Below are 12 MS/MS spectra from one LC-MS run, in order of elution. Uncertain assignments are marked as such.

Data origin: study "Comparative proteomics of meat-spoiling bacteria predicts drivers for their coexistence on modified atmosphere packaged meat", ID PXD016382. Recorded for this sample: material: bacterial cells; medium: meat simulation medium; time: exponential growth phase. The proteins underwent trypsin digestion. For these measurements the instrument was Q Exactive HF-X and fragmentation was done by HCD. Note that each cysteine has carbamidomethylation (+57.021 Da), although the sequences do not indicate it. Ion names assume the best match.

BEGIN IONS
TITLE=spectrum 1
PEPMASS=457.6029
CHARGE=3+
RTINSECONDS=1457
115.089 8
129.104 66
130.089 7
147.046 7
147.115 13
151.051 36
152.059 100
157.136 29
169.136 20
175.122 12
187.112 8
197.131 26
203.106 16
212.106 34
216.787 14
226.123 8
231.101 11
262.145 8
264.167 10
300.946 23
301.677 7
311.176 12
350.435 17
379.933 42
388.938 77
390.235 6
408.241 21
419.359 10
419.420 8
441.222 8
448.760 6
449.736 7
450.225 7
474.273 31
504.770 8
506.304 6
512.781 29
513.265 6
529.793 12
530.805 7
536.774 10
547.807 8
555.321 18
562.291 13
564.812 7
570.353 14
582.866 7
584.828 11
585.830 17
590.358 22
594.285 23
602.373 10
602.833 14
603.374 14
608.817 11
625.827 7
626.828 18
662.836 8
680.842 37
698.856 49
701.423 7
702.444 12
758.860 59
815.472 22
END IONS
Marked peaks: 147.115 y1, 262.145 y2, 390.235 y3, 590.358 y5, 815.472 y7, 408.241 y7++, 506.304 y9++, 570.353 y10++, 231.101 b2, 555.321 b5, 129.104 y1-H2O, 130.089 y1-NH3, 187.112 y3-NH3++, 203.106 a2
Possible identities:
1. TEKPVPQSLKDK with an M+1 precursor [fairly confident, 90%]
Calculated mass: 1368.7613 Da

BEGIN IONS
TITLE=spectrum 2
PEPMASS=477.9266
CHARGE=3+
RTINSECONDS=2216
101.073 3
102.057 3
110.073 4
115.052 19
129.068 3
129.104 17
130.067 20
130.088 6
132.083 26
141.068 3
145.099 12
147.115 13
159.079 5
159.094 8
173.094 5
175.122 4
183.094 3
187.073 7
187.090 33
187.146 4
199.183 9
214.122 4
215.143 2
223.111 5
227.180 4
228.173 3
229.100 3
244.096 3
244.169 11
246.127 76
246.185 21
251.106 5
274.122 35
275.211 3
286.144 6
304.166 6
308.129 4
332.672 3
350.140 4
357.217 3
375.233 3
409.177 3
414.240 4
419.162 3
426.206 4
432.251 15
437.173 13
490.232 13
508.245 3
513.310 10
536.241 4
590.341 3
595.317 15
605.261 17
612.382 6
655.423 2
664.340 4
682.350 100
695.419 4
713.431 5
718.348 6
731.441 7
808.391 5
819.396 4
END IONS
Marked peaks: 175.122 y1, 304.166 y2, 490.232 y4, 605.261 y5, 718.348 y6, 819.396 y7, 414.240 b4, 513.310 b5, 612.382 b6, 713.431 b7, 357.217 b7++, 695.419 b7-H2O, 102.057 imm(E)
Possible identities:
1. KGEVVVTLDGEER with an M+1 precursor [fairly confident, 90%]
Calculated mass: 1429.7413 Da

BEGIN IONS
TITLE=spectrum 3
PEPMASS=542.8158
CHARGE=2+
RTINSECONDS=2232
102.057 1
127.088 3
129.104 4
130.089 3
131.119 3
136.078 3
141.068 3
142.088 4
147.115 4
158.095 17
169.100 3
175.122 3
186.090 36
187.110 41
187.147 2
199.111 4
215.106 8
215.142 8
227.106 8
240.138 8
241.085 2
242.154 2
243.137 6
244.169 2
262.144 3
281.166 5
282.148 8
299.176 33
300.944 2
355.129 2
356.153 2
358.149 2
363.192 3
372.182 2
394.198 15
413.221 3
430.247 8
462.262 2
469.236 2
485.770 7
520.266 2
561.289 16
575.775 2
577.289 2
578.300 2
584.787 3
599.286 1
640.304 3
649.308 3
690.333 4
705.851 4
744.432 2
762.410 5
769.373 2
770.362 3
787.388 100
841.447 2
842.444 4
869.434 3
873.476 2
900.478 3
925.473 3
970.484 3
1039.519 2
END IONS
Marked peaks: 147.115 y1, 744.432 y6, 873.476 y7, 485.770 y8++, 469.236 b4, 129.104 y1-H2O, 130.089 y1-NH3, 102.057 imm(E)
Possible identities:
1. IPEEIINQK with an M+1 precursor [leaning, 75%]

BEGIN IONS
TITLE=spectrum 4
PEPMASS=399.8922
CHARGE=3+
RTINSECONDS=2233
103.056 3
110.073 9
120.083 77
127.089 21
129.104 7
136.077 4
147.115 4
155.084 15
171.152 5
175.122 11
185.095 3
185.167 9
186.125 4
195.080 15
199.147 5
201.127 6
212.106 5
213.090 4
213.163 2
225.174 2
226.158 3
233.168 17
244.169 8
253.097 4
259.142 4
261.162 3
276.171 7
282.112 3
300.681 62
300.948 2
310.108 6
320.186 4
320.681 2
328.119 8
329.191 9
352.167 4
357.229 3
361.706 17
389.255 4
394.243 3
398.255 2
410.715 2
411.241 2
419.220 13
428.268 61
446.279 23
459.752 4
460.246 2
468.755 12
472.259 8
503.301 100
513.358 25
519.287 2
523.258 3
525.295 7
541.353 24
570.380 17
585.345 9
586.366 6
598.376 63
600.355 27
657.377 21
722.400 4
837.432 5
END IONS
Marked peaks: 147.115 y1, 244.169 y2, 472.259 y4, 585.345 y5, 722.400 y6, 361.706 y6++, 837.432 y7, 419.220 y7++, 468.755 y8++, 525.295 y9++, 261.162 b2, 129.104 y1-H2O, 226.158 y2-H2O, 459.752 y8-H2O++, 460.246 y8-NH3++, 233.168 a2, 352.167 VDH internal, 110.073 imm(H), 120.083 imm(F)
Possible identities:
1. FLVDHINNPK with an M+1 precursor [confident, 99%]
Calculated mass: 1195.6350 Da

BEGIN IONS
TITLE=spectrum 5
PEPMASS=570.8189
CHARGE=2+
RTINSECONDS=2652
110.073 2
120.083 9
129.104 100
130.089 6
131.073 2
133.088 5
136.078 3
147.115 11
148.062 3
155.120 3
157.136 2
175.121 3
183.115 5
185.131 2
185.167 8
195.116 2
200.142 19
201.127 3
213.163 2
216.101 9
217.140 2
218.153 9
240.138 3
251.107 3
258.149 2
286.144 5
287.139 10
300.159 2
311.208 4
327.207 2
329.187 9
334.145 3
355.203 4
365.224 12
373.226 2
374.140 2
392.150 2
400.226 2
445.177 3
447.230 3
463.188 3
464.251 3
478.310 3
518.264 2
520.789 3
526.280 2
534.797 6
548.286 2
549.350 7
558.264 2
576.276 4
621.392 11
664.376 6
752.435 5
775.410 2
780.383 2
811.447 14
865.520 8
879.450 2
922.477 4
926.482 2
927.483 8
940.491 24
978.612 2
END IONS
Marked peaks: 147.115 y1, 218.153 y2, 365.224 y3, 478.310 y4, 549.350 y5, 664.376 y6, 811.447 y7, 940.491 y8, 534.797 y9++, 200.142 b2, 329.187 b3, 775.410 b7, 922.477 b8, 129.104 y1-H2O, 130.089 y1-NH3, 201.127 y2-NH3, 526.280 y9-NH3++, 183.115 b2-NH3, 287.139 b5-H2O++, 300.159 DAL internal, 334.145 FDA internal, 374.140 EFD-H2O internal, 392.150 EFD internal, 447.230 FDAL internal, 463.188 EFDA internal, 120.083 imm(F)
Possible identities:
1. AKEFDALFAK with an M+1 precursor [confident, 99%]
Calculated mass: 1138.6023 Da

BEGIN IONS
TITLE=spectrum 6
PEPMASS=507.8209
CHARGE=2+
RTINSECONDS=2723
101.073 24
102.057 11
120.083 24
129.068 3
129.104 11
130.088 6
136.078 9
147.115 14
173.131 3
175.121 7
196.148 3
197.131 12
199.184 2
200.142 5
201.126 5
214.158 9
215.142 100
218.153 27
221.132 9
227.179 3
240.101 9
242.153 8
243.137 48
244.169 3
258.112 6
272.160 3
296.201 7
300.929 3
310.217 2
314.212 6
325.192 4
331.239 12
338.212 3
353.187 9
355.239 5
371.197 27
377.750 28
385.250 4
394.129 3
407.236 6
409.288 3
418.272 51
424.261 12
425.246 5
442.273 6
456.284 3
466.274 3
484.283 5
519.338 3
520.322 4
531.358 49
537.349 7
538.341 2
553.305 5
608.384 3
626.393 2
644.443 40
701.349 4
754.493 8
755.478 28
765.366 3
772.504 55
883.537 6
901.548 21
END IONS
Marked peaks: 147.115 y1, 218.153 y2, 331.239 y3, 418.272 y4, 531.358 y5, 644.443 y6, 772.504 y7, 901.548 y8, 243.137 b2, 371.197 b3, 484.283 b4, 129.104 y1-H2O, 130.088 y1-NH3, 200.142 y2-H2O, 201.126 y2-NH3, 314.212 y3-NH3, 754.493 y7-H2O, 755.478 y7-NH3, 377.750 y7-H2O++, 883.537 y8-H2O, 442.273 y8-H2O++, 353.187 b3-H2O, 466.274 b4-H2O, 215.142 a2, 199.184 II-CO internal, 214.158 QI-CO internal, 227.179 II internal, 240.101 EQ-H2O internal, 242.153 QI internal, 258.112 EQ internal, 355.239 QII internal, 385.250 ISIA internal, 101.073 imm(Q), 102.057 imm(E)
Possible identities:
1. LEQIISIAK [confident, 99%]
Calculated mass: 1013.6121 Da

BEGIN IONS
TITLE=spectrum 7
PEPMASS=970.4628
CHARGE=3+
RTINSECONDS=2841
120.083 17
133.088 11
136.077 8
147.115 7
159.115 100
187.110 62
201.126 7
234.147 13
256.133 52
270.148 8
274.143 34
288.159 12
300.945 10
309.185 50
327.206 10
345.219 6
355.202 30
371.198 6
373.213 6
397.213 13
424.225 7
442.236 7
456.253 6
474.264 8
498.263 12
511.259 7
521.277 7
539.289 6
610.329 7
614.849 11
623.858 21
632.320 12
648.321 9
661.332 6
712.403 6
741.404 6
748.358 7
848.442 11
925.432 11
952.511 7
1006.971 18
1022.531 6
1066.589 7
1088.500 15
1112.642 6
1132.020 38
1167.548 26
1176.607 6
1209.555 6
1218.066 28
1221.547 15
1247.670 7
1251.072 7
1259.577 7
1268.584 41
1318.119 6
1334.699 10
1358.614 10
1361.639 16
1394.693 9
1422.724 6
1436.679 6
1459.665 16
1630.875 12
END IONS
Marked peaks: 147.115 y1, 234.147 y2, 397.213 y3, 498.263 y4, 661.332 y5, 748.358 y6, 1221.547 y11, 1358.614 y12, 1459.665 y13, 925.432 y16++, 1006.971 y17++, 1088.500 y18++, 1132.020 y19++, 1167.548 y20++, 1218.066 y21++, 1268.584 y22++, 1318.119 y23++, 1361.639 y24++, 187.110 b2, 274.143 b3, 373.213 b4, 474.264 b5, 1209.555 y21-NH3++, 1259.577 y22-H2O++, 256.133 b3-H2O, 355.202 b4-H2O, 456.253 b5-H2O, 159.115 a2, 345.219 a4, 201.126 VT internal, 270.148 SVT-H2O internal, 288.159 SVT internal, 136.077 imm(Y)
Possible identities:
1. SVSVTTASYYNYITHGNNSTSYTYSK with an M+1 precursor [confident, 99%]
Calculated mass: 2907.3199 Da

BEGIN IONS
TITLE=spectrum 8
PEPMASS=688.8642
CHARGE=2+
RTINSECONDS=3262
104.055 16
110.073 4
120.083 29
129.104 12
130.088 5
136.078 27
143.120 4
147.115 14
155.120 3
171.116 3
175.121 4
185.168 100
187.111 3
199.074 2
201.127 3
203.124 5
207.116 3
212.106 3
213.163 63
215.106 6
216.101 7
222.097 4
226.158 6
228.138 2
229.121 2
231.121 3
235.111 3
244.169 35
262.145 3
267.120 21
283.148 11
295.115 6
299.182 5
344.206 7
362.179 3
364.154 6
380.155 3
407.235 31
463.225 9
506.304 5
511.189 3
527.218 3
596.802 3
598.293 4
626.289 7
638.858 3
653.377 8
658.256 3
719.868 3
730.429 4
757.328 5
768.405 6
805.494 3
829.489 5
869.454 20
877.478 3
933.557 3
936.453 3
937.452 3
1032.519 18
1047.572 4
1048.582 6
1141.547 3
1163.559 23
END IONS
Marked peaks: 147.115 y1, 244.169 y2, 407.235 y3, 506.304 y4, 653.377 y5, 768.405 y6, 869.454 y7, 1032.519 y8, 1163.559 y9, 213.163 b2, 344.206 b3, 129.104 y1-H2O, 130.088 y1-NH3, 226.158 y2-H2O, 185.168 a2, 203.124 VM-CO internal, 231.121 VM internal, 267.120 MY-CO internal, 295.115 MY internal, 362.179 DFV internal, 364.154 TDF internal, 463.225 TDFV internal, 527.218 YTDF internal, 104.055 imm(M), 120.083 imm(F), 136.078 imm(Y)
Possible identities:
1. LVMYTDFVYPK with an M+1 precursor [confident, 99%]
Calculated mass: 1374.6894 Da

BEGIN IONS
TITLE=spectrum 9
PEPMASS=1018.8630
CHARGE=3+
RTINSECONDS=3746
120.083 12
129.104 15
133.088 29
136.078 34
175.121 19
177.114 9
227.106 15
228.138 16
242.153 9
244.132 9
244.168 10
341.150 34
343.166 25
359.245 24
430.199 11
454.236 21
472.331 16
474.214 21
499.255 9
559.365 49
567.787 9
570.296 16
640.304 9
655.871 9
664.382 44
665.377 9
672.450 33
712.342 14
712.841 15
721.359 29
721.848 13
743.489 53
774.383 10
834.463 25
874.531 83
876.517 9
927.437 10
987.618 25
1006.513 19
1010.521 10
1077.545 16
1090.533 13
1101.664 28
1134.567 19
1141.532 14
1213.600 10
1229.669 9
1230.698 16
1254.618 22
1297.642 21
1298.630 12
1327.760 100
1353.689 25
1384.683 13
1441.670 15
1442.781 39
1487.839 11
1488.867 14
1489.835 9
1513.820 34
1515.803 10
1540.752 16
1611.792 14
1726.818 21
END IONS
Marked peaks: 175.121 y1, 359.245 y3, 472.331 y4, 559.365 y5, 672.450 y6, 743.489 y7, 874.531 y8, 987.618 y9, 1101.664 y10, 1230.698 y11, 1327.760 y12, 664.382 y12++, 1442.781 y13, 1513.820 y14, 228.138 b3, 343.166 b4, 834.463 b8, 1006.513 b10, 1077.545 b11, 1134.567 b12, 567.787 b12++, 1297.642 b13, 1384.683 b14, 1441.670 b15, 1540.752 b16, 1611.792 b17, 1726.818 b18, 1090.533 b22++, 655.871 y12-NH3++, 712.342 b15-H2O++, 712.841 b15-NH3++, 227.106 PE internal, 242.153 IQ internal, 244.132 SGV internal, 341.150 PEN internal, 454.236 PENL internal, 136.078 imm(Y)
Possible identities:
1. AGVDIQHIGDAGYSGVADPENLMALSIAIR with an M+1 precursor [confident, 99%]
Calculated mass: 3052.5288 Da

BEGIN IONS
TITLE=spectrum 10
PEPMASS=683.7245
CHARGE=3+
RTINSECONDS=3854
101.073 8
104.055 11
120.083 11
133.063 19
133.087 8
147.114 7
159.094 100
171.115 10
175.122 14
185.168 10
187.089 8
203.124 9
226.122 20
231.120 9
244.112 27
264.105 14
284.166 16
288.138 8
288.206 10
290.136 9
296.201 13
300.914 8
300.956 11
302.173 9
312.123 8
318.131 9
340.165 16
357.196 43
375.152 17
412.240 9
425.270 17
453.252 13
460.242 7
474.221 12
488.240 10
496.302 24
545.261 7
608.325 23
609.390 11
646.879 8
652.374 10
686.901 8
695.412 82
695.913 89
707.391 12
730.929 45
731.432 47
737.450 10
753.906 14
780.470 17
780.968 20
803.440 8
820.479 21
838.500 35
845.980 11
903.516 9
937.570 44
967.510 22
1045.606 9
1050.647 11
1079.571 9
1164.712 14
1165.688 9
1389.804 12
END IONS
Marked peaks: 175.122 y1, 288.206 y2, 425.270 y3, 496.302 y4, 609.390 y5, 737.450 y6, 838.500 y7, 937.570 y8, 1050.647 y9, 1164.712 y10, 646.879 y11++, 1389.804 y12, 695.412 y12++, 730.929 y13++, 780.470 y14++, 845.980 y15++, 171.115 b2, 357.196 b3, 488.240 b4, 820.479 y7-H2O, 686.901 y12-NH3++, 460.242 a4, 203.124 MV-CO internal, 226.122 PQ internal, 231.120 MV internal, 244.112 GW internal, 290.136 WM-CO internal, 318.131 WM internal, 340.165 PQN internal, 375.152 GWM internal, 453.252 PQNI internal, 474.221 GWMV internal, 101.073 imm(Q), 104.055 imm(M), 159.094 imm(W), 695.913 y12++ 13C, 731.432 y13++ 13C, 780.968 y14++ 13C
Possible identities:
1. IGWMVAPQNIVTQLAHIR with an M+2 precursor [confident, 99%]
Calculated mass: 2046.1197 Da

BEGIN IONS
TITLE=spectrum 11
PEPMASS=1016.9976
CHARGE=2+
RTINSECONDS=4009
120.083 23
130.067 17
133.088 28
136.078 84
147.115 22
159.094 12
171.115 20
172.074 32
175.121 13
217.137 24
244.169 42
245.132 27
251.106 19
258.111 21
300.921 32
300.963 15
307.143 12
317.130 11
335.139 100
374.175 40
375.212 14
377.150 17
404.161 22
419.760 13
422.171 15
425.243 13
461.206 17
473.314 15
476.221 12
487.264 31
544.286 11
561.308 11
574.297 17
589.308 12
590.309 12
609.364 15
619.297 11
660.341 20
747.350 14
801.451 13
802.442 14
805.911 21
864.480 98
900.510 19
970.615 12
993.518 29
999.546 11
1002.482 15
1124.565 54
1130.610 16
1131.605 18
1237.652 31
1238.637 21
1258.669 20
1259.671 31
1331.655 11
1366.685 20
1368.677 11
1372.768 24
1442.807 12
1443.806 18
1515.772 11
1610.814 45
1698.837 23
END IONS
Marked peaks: 147.115 y1, 473.314 y4, 864.480 y7, 993.518 y8, 1124.565 y9, 1237.652 y10, 1366.685 y11, 1610.814 y13, 805.911 y13++, 172.074 b2, 335.139 b3, 422.171 b4, 317.130 b3-H2O, 404.161 b4-H2O, 307.143 a3, 217.137 PF-CO internal, 245.132 PF internal, 251.106 YS internal, 374.175 PFE internal, 461.206 SPFE internal, 487.264 PFEL internal, 619.297 PMYNL internal, 747.350 PFELME internal, 120.083 imm(F), 136.078 imm(Y)
Possible identities:
1. NGYSPFELMEPMYNLVK with an M+1 precursor [confident, 99%]
Calculated mass: 2030.9482 Da

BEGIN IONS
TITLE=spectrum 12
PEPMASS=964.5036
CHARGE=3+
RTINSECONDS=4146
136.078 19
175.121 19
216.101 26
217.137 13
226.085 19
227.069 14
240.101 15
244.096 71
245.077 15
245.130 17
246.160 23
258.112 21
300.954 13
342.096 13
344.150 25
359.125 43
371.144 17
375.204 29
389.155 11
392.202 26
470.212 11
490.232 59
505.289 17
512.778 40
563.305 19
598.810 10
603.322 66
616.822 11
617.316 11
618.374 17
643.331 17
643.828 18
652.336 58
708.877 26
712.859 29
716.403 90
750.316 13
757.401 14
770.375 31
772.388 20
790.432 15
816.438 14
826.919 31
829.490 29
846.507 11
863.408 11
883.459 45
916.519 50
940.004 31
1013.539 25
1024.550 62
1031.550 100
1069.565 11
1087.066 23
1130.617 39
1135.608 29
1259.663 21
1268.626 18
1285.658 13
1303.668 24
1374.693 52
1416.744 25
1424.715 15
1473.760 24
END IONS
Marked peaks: 175.121 y1, 246.160 y2, 375.204 y3, 490.232 y4, 603.322 y5, 716.403 y6, 829.490 y7, 916.519 y8, 1031.550 y9, 1130.617 y10, 1259.663 y11, 1374.693 y12, 1473.760 y13, 258.112 b2, 389.155 b3, 772.388 b6, 1069.565 b9, 616.822 b10++, 1303.668 b11, 652.336 b11++, 1416.744 b12, 708.877 b12++, 1013.539 y9-H2O, 240.101 b2-H2O, 371.144 b3-H2O, 470.212 b4-H2O, 1285.658 b11-H2O, 643.331 b11-H2O++, 643.828 b11-NH3++, 344.150 VDE internal, 136.078 imm(Y)
Possible identities:
1. EQMVQRPLSYAIVDEVDSILIDEAR with an M+2 precursor [confident, 99%]
Calculated mass: 2888.4590 Da